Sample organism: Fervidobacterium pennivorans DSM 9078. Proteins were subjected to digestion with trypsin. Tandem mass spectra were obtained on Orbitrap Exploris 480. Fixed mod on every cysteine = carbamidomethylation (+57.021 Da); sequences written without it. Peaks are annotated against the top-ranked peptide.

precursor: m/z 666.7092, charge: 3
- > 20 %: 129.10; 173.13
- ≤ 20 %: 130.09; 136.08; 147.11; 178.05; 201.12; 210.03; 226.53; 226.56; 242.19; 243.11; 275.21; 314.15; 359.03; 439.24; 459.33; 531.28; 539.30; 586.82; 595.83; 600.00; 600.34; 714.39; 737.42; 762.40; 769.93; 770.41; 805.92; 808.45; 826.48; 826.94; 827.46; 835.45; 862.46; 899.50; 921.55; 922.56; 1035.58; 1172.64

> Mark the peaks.
y1-H2O: 129.10
y1-NH3: 130.09
Y immonium: 136.08
y1: 147.11
a2: 173.13
b2: 201.12
int. LK: 242.19
int. NQ: 243.11
y2: 275.21
int. NQA: 314.15
y4: 459.33
b10 2+: 539.30
y10 2+: 586.82
b11 2+: 595.83
y16 3+: 600.00
y16 3+ iso1: 600.34
y6: 737.42
y14-NH3 2+: 769.93
b14 2+: 770.41
b15 2+: 805.92
y7: 808.45
b8: 826.48
y15-NH3 2+: 826.94
y15 2+: 835.45
b16 2+: 862.46
y16 2+: 899.50
y8: 921.55
y9: 1035.58
y10: 1172.64

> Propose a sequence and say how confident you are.
SLKNQALAHNLAYDAIKK (prob. 99%)